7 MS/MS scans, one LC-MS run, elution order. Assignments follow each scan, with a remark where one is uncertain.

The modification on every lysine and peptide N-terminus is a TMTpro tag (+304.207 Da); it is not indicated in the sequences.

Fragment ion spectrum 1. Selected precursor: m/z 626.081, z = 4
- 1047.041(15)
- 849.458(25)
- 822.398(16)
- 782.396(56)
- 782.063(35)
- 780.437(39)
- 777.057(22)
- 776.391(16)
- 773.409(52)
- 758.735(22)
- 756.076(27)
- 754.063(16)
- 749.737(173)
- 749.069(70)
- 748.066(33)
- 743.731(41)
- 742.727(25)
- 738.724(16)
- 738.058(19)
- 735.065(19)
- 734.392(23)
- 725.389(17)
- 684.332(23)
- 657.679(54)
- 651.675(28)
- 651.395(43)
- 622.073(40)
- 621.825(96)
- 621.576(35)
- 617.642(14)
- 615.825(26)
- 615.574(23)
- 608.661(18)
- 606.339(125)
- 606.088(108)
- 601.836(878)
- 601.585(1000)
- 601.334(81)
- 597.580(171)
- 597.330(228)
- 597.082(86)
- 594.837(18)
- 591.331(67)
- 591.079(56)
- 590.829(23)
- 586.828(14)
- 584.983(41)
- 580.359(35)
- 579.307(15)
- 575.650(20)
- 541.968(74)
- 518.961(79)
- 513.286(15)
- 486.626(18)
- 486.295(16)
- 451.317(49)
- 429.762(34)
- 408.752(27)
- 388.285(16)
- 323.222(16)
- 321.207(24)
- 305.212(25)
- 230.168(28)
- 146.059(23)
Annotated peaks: 451.317 y1 +K | 580.359 y2 +E | 651.395 y3 +A | 780.437 y4 +E | 822.398 y12++ | 429.762 b5++ | 518.961 b12+++ | 617.642 b14+++ +S(+79.97)E | 684.332 b16+++ +AE | 849.458 y5-H3PO4 | 773.409 y12-H3PO4++ | 601.585 precursor-H3PO4++++ | 621.576 precursor-H2O++++ | 621.825 precursor-NH3++++ | 305.212 cleaved tag | 601.836 precursor-H3PO4++++ isotope | 622.073 precursor-NH3++++ isotope
Ranked matches:
* SRPGRPTGGLRDS(+79.97)EAEK 55%
* SRPGRPT(+79.97)GGLRDSEAEK 10%
Same sequence; the site is what is uncertain.

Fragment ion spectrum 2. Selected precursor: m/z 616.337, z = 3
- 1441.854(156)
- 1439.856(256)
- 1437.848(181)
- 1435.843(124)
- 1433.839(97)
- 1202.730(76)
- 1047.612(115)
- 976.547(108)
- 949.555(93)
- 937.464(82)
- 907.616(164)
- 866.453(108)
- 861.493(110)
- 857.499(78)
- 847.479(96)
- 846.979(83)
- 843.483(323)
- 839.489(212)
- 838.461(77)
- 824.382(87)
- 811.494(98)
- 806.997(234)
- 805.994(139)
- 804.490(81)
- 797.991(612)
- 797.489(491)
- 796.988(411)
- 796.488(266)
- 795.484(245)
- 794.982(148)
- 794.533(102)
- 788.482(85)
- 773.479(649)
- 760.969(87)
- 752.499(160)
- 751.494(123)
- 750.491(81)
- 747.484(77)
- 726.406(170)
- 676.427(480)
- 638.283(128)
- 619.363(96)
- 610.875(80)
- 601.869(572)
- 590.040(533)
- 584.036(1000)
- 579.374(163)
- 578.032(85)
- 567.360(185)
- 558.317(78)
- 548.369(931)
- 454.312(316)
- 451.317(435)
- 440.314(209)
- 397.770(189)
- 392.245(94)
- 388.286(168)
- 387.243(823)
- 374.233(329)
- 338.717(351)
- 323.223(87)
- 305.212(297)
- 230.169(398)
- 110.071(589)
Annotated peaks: 451.317 y1 +K | 579.374 y2 +Q | 676.427 y3 +P | 338.717 y3++ | 773.479 y4 +P | 387.243 y4++ | 392.245 b1 +S | 824.382 b5 | 937.464 b6 +L | 558.317 b3-H3PO4 | 638.283 b3-H2O | 726.406 b5-H3PO4 | 839.489 b6-H3PO4 | 976.547 b7-H3PO4 | 110.071 Imm-H | 305.212 cleaved tag
Ranked matches:
* SPS(+79.97)PALHPPQK 45%
* S(+79.97)PSPALHPPQK 45%
Same sequence; the site is what is uncertain.

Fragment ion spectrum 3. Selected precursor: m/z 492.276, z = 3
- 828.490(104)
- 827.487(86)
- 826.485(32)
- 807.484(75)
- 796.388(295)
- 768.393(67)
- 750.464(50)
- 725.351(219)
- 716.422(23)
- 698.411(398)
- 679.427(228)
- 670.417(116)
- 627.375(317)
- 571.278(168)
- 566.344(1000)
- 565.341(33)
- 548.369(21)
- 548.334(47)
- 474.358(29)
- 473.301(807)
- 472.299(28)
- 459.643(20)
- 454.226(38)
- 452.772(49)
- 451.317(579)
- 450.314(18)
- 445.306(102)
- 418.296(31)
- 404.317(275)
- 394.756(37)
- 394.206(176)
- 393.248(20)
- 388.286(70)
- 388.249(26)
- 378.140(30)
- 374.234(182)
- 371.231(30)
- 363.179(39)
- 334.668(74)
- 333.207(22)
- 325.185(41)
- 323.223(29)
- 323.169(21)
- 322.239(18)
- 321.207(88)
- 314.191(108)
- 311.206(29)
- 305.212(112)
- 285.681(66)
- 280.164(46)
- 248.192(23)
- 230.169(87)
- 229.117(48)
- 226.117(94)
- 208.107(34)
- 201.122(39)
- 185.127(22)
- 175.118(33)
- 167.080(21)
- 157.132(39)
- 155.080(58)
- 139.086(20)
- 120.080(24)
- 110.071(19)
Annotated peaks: 451.317 y1 +K | 566.344 y2 +D | 679.427 y3 +L | 750.464 y4 +A | 807.484 y5 +G | 452.772 y6++ +P | 571.278 b2 +S(+79.97)V | 725.351 b4 +PG | 796.388 b5 +A | 548.334 y2-H2O | 473.301 b2-H3PO4 | 627.375 b4-H3PO4 | 698.411 b5-H3PO4 | 768.393 a5 | 155.080 int. PG | 157.132 int. AL-CO | 185.127 int. AL | 201.122 int. LD-CO | 226.117 int. PGA | 229.117 int. LD | 325.185 int. VPGA | 454.226 int. PGALD | 305.212 cleaved tag
Ranked matches:
* S(+79.97)VPGALDK 99%

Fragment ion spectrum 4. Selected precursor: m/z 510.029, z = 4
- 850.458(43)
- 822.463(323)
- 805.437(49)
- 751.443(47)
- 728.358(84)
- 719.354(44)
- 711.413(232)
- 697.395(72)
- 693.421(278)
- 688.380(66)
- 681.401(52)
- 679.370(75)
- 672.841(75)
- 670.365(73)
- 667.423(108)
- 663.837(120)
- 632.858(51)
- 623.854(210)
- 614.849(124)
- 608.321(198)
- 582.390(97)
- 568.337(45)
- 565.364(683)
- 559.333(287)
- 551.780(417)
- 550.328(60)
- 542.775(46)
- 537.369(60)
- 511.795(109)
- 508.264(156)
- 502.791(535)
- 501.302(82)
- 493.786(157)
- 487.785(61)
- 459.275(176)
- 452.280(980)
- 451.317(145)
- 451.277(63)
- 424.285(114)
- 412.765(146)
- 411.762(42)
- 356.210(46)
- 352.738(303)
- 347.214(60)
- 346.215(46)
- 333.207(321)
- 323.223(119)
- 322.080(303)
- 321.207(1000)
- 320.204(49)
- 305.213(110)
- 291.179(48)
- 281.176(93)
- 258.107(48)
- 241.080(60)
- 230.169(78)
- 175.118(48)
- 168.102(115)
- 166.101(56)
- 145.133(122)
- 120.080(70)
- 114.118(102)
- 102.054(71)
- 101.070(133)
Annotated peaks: 175.118 y1 +R | 352.738 y3++ +PK | 508.264 y6++ +GSS(+79.97) | 551.780 y7++ +S | 608.321 y8++ +L | 672.841 y9++ +E | 452.280 b1 +F | 565.364 b2 +I | 693.421 b3 +Q | 822.463 b4 +E | 459.275 y6-H3PO4++ | 502.791 y7-H3PO4++ | 542.775 y7-H2O++ | 559.333 y8-H3PO4++ | 623.854 y9-H3PO4++ | 663.837 y9-H2O++ | 728.358 y10-NH3++ | 805.437 b4-NH3 | 424.285 a1 | 537.369 a2 | 258.107 int. QE | 101.070 Imm-Q | 102.054 Imm-E | 120.080 Imm-F | 305.213 cleaved tag
Ranked matches:
* FIQELSGSS(+79.97)PKR 75%
* FIQELSGS(+79.97)SPKR 25%
Same sequence; the site is what is uncertain.

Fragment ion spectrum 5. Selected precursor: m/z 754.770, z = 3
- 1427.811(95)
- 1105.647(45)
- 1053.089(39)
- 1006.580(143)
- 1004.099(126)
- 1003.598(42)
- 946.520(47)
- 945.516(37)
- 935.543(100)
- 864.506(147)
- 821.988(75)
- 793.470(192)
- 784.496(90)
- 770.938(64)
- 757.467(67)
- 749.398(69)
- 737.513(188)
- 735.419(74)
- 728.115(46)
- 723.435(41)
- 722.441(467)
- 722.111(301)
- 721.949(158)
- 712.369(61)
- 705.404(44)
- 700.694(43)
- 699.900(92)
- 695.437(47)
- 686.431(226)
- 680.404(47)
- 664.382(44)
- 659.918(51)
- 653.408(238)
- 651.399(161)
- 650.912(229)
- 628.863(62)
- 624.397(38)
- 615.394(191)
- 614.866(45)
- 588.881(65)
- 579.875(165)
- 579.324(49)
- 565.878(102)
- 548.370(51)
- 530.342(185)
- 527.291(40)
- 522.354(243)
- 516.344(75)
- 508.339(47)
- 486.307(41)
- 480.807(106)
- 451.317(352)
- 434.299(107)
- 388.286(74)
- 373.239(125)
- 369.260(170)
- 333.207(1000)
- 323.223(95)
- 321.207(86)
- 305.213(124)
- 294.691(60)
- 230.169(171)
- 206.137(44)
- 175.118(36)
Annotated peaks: 451.317 y1 +K | 522.354 y2 +A | 651.399 y3 +E | 793.470 y5 +AA | 864.506 y6 +A | 935.543 y7 +A | 1006.580 y8 +A | 1105.647 y9 +V | 737.513 b1 +K | 369.260 b1++ | 579.324 b5++ | 628.863 b6++ +V | 664.382 b7++ +A | 699.900 b8++ +A | 735.419 b9++ +A | 770.938 b10++ +A | 705.404 y4-NH3 | 1427.811 y13-H3PO4 | 480.807 b4-H3PO4++ | 530.342 b5-H3PO4++ | 579.875 b6-H3PO4++ | 615.394 b7-H3PO4++ | 650.912 b8-H3PO4++ | 686.431 b9-H3PO4++ | 721.949 b10-H3PO4++ | 757.467 b11-H3PO4++ | 821.988 b12-H3PO4++ | 722.111 precursor-H3PO4+++ | 305.213 cleaved tag | 722.441 precursor-H3PO4+++ isotope
Ranked matches:
* KPGS(+79.97)VVAAAAAEAK 98%

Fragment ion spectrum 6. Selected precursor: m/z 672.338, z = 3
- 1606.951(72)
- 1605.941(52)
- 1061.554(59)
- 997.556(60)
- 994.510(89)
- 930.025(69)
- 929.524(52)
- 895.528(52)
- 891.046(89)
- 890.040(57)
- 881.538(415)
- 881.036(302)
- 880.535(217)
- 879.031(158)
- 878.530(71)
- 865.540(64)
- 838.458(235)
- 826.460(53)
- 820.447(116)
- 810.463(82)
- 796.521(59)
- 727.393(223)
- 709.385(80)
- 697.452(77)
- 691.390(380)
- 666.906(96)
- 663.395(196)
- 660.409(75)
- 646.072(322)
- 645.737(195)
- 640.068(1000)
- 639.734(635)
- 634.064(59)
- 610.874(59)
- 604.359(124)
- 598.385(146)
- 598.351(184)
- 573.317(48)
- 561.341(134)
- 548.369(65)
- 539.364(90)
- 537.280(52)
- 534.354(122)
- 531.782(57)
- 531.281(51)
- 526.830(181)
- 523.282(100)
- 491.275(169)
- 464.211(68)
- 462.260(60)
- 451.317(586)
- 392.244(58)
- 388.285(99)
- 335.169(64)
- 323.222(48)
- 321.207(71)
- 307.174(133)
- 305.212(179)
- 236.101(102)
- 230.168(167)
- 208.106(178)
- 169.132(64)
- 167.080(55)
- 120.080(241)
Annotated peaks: 451.317 y1 +K | 598.351 y2 +M(+15.99) | 727.393 y3 +E | 826.460 y4 +V | 462.260 y5++ +P | 491.275 b2 +AD | 604.359 b3 +L | 691.390 b4 +S | 838.458 b5 +F | 534.354 y2-CH4SO | 709.385 y3-H2O | 820.447 b5-H2O | 994.510 b7-H3PO4 | 663.395 a4 | 810.463 a5 | 120.080 Imm-F | 305.212 cleaved tag
Ranked matches:
* ADLSFSS(+79.97)PVEM(+15.99)K 85%
* ADLSFS(+79.97)SPVEM(+15.99)K 15%
Same sequence; the site is what is uncertain.

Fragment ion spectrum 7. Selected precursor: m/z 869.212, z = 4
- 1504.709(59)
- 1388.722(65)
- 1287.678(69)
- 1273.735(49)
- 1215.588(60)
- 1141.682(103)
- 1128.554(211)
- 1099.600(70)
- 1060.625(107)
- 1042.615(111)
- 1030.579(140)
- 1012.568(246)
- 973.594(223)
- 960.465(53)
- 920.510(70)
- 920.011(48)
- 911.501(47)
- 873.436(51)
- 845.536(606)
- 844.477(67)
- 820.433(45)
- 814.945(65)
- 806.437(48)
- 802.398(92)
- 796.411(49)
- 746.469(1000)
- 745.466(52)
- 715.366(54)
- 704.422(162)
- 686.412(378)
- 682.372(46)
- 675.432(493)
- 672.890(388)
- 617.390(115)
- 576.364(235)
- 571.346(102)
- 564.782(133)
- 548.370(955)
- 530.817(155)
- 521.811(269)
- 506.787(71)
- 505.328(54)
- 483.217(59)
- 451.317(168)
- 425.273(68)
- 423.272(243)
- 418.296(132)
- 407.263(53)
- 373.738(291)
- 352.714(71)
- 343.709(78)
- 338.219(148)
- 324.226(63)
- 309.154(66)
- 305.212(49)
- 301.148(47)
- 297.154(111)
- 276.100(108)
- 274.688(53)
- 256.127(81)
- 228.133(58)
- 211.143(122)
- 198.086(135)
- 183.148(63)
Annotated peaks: 451.317 y1 +K | 548.370 y2 +P | 274.688 y2++ | 715.366 y3 +S(+79.97) | 802.398 y4 +S | 873.436 y5 +A | 960.465 y6 +S | 1128.554 y8 +PA | 564.782 y8++ | 1215.588 y9 +S | 1504.709 y12 +TST | 418.296 b1 +I | 505.328 b2 +S | 576.364 b3 +A | 675.432 b4 +V | 746.469 b5 +A | 845.536 b6 +V | 973.594 b7 +Q | 1060.625 b8 +S | 1273.735 b10 +VN | 617.390 y3-H3PO4 | 704.422 y4-H3PO4 | 352.714 y4-H3PO4++ | 1030.579 y8-H3PO4 | 1042.615 b8-H2O | 1141.682 b9-H2O | 183.148 int. PL-CO | 211.143 int. PL | 228.133 int. VQ | 256.127 int. SPA | 301.148 int. SVN | 324.226 int. PLI | 425.273 int. PLIT | 305.212 cleaved tag
Ranked matches:
* ISAVAVQSVNAGTGSPLITSTSPASASS(+79.97)PK 99%

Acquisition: Sample conditions: fraction: 7. For digestion, trypsin was used. Fragmentation = HCD.